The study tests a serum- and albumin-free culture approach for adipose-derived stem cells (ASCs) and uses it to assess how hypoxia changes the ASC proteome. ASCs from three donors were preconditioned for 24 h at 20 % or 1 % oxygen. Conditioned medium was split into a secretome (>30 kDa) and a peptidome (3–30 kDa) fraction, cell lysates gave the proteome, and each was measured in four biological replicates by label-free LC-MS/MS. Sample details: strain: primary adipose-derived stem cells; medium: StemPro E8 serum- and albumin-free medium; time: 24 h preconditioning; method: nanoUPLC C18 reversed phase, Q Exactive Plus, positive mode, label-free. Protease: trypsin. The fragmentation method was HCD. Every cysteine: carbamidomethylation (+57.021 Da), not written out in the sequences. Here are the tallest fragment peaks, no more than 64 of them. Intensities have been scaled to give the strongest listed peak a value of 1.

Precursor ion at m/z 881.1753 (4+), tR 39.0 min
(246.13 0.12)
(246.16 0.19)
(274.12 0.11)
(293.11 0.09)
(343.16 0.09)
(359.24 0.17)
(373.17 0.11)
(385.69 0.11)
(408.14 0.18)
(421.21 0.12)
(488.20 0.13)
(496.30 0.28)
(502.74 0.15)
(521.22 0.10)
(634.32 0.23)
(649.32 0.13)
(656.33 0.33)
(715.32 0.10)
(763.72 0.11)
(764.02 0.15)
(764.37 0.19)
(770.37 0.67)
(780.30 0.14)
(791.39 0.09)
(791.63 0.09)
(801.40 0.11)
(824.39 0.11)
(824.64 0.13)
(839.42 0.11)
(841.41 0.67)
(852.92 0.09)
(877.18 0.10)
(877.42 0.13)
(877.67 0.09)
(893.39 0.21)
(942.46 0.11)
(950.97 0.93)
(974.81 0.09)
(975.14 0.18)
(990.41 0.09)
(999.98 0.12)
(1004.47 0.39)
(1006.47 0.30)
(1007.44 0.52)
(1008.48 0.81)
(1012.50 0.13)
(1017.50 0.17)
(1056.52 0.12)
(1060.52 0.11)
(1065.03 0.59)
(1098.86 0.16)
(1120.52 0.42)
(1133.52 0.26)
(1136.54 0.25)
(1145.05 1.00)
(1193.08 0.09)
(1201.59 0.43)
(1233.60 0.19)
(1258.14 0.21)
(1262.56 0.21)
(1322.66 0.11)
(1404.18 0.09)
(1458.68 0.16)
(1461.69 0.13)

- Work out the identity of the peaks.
  246.16 is y2 +AR; 359.24 is y3 +L; 496.30 is y4 +H; 656.33 is y5 +C; 770.37 is y6 +N; 385.69 is y6++; 841.41 is y7 +A; 421.21 is y7++; 1004.47 is y8 +Y; 502.74 is y8++; 1133.52 is y9 +E; 1262.56 is y10 +E; 1458.68 is y12 +PV; 950.97 is y16++; 634.32 is y16+++; 1008.48 is y17++ +D; 1065.03 is y18++ +L; 1145.05 is y19++ +C; 1201.59 is y20++ +L; 801.40 is y20+++; 1258.14 is y21++ +L; 1322.66 is y22++ +E; 1404.18 is y23++ +Y; 1461.69 is y24++ +D; 974.81 is y24+++; 1017.50 is y25+++ +K; 1060.52 is y26+++ +E; 343.16 is b3 +N(deam)LN; 715.32 is b6 +EKD; 1007.44 is b8 +YE; 1120.52 is b9 +L; 1233.60 is b10 +L; 942.46 is y16-NH3++; 999.98 is y17-NH3++; 1056.52 is y18-NH3++; 1136.54 is y19-NH3++; 1193.08 is y20-NH3++; 990.41 is b8-NH3; 246.13 is internal LC-CO; 274.12 is internal LC; 293.11 is internal YE; 373.17 is internal EKD; 408.14 is internal DYE; 521.22 is internal DYEL; 975.14 is y24+++ isotope

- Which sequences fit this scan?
  1. N(deam)LNEKDYELLCLDGTRKPVEEYANCHLAR | very likely
2. NLN(deam)EKDYELLCLDGTRKPVEEYANCHLAR | long shot
Too few site-determining ions to place the modification firmly.

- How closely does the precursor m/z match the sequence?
  The mass error is +0.2 ppm, as the calculated m/z is 881.1752.

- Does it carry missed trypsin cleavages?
  2 found, after K5 and R16.

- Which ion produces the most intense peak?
  Ion: y19++. m/z: 1145.05. Corresponds to the last 19 residues (CLDGTRKPVEEYANCHLAR), charge 2+.